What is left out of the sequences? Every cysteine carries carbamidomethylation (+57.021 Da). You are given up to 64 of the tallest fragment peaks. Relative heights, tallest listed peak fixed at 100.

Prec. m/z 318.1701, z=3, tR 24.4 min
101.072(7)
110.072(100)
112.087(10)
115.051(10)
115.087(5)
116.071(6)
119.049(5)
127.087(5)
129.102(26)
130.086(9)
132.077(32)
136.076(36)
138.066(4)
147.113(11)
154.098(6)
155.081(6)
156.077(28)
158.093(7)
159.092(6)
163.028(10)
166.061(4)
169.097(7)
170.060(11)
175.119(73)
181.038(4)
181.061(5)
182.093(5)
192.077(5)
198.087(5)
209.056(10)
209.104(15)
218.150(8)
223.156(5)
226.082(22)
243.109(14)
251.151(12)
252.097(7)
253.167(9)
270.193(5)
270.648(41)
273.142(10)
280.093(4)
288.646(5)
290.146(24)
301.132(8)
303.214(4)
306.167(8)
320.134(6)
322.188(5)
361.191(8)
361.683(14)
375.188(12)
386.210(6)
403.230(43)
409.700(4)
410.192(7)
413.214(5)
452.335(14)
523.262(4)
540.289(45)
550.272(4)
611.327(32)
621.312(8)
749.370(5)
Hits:
  VNQAHLDR | very strong
Modifications: none
Formula: C39H65N15O13
Monoisotopic mass: 951.4886 Da
Labelled peaks:
101.072(7) "imm(Q)"
110.072(100) "imm(H)"
112.087(10) "imm(R-NH3)"
115.051(10) "unknown"
115.087(5) "unknown"
116.071(6) "unknown"
119.049(5) "unknown"
127.087(5) "unknown"
129.102(26) "unknown"
130.086(9) "unknown"
132.077(32) "unknown"
136.076(36) "unknown"
138.066(4) "unknown"
147.113(11) "unknown"
154.098(6) "unknown"
155.081(6) "unknown"
156.077(28) "unknown"
158.093(7) "y1-NH3"
159.092(6) "unknown"
163.028(10) "unknown"
166.061(4) "unknown"
169.097(7) "unknown"
170.060(11) "unknown"
175.119(73) "y1"
181.038(4) "unknown"
181.061(5) "unknown"
182.093(5) "unknown"
192.077(5) "unknown"
198.087(5) "unknown"
209.056(10) "unknown"
209.104(15) "internal AH"
218.150(8) "unknown"
223.156(5) "internal HL-CO"
226.082(22) "unknown"
243.109(14) "internal NQ"
251.151(12) "internal HL"
252.097(7) "unknown"
253.167(9) "unknown"
270.193(5) "unknown"
270.648(41) "y4(2+)"
273.142(10) "unknown"
280.093(4) "unknown"
288.646(5) "unknown"
290.146(24) "y2"
301.132(8) "unknown"
303.214(4) "unknown"
306.167(8) "y5(2+)"
320.134(6) "unknown"
322.188(5) "internal AHL"
361.191(8) "y6-H2O(2+)"
361.683(14) "y6-NH3(2+)"
375.188(12) "unknown"
386.210(6) "unknown"
403.230(43) "y3"
409.700(4) "unknown"
410.192(7) "unknown"
413.214(5) "b4"
452.335(14) "unknown"
523.262(4) "y4-NH3"
540.289(45) "y4"
550.272(4) "b5"
611.327(32) "y5"
621.312(8) "unknown"
749.370(5) "unknown"

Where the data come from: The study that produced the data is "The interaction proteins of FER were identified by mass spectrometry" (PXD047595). Sampled organism(s): Arabidopsis thaliana. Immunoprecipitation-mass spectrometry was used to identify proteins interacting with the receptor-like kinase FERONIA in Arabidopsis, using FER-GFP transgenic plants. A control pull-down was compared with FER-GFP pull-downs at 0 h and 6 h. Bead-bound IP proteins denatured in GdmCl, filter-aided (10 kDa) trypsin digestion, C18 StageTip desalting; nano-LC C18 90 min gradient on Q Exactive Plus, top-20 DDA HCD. The proteins were cleaved with trypsin. The instrument was Q Exactive Plus, and the fragmentation method was HCD.